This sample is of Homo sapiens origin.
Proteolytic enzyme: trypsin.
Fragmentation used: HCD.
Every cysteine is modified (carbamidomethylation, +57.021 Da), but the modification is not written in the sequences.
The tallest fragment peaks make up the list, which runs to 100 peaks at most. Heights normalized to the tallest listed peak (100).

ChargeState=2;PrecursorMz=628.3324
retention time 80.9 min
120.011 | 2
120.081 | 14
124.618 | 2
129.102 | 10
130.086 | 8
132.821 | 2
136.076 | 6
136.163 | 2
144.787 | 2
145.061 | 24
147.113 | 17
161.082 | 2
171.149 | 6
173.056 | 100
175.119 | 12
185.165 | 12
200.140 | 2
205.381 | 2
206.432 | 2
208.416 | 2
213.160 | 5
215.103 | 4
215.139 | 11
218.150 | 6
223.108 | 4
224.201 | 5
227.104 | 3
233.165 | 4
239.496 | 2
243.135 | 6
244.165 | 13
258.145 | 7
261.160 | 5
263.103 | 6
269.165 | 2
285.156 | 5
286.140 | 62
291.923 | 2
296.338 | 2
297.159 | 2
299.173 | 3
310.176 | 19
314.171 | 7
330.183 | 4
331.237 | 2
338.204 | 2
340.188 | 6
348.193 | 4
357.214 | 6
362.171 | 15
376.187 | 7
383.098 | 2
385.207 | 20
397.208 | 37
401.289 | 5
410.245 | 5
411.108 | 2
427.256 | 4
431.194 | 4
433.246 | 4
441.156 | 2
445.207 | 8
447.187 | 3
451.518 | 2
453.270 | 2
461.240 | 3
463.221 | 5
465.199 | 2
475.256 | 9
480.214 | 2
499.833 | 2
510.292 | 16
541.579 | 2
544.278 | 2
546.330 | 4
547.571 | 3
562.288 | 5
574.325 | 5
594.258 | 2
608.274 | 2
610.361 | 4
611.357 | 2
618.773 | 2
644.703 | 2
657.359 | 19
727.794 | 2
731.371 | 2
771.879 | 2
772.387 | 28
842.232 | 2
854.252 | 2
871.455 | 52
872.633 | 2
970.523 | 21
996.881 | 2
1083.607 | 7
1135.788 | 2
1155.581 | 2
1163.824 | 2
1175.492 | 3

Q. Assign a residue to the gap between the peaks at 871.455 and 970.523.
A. The residue mass of valine (V) is 99.068, which matches the gap of 99.068.

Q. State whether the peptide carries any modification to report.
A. Yes, report carbamylation on the N-terminus.

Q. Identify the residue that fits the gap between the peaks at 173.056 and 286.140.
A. Gap of 113.084 observed, consistent with residue mass 113.084 for leucine or isoleucine (L/I).

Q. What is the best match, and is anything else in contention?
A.
1) (carb)-ELVVDFLSYK 99%

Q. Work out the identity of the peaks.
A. Imm-F 120.08, y1-H2O 129.10, y1-NH3 130.09, Imm-Y 136.08, a1 145.06, y1 147.11, b1 173.06, LV-CO internal 185.17, LV internal 213.16, VD internal 215.10, FL-CO internal 233.17, a2 258.15, FL internal 261.16, DF internal 263.10, b2 286.14, y2 310.18, VVD internal 314.17, FLS-H2O internal 330.18, FLS internal 348.19, a3 357.21, VDF internal 362.17, DFL internal 376.19, b3 385.21, y3 397.21, LVVD internal 427.26, VVDF internal 461.24, DFLS internal 463.22, VDFL internal 475.26, y4 510.29, y5 657.36, y6 772.39, y7 871.46, y8 970.52, y9 1083.61

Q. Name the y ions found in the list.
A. y1, y2, y3, y4, y5, y6, y7, y8 and y9.

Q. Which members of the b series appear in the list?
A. b1, b2 and b3.

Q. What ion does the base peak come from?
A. The signal at m/z 173.056 corresponds to b1, namely the first residue (E), charge 1+.